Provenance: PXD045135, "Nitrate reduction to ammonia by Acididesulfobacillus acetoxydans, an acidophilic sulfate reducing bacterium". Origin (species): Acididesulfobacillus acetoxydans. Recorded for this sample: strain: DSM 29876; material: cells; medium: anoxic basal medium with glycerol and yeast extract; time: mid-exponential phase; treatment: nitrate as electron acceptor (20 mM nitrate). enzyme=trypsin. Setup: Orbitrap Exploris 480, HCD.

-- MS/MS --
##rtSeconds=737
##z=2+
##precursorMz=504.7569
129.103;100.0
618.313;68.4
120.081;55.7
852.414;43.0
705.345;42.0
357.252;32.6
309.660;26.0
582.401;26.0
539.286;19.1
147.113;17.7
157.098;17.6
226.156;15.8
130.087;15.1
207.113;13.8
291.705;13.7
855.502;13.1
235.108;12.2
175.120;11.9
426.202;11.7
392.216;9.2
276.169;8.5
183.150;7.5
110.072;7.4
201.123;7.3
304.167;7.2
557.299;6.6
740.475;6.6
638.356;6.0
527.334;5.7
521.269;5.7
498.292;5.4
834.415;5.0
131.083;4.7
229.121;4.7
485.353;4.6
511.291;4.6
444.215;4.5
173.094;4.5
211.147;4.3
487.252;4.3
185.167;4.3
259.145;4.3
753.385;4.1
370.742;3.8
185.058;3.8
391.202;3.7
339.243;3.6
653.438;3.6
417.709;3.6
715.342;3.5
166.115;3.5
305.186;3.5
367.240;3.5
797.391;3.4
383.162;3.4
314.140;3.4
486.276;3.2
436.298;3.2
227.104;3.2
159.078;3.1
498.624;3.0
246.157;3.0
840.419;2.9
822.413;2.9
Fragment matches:
m/z 147.113: y1
m/z 305.186: y3
m/z 392.216: y4
m/z 618.313: y6
m/z 309.660: y6(2+)
m/z 705.345: y7
m/z 852.414: y8
m/z 157.098: b2
m/z 304.167: b3
m/z 391.202: b4
m/z 130.087: y1-NH3
m/z 201.123: y2-NH3
m/z 417.709: y8-H2O(2+)
m/z 129.103: a2
m/z 276.169: a3
m/z 131.083: SA-CO internal
m/z 159.078: SA internal
m/z 207.113: FS-CO internal
m/z 227.104: PE internal
m/z 235.108: FS internal
m/z 120.081: Imm-F
Best hit: GVFSPESSAK
Estimated probability: 0.99
Mods: none
Precursor mass error: +6.8 ppm
Bonds covered: 6 of 9
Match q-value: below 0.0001
Measured neutral mass: 1007.499 Da
Probable second peptide in the scan: EAKDLVDSAPKPIK (3+, m/z 504.29): y3 357.252, b4 444.215, b5 557.299, y5 582.401, y6 653.438, y7 740.475, y8 855.502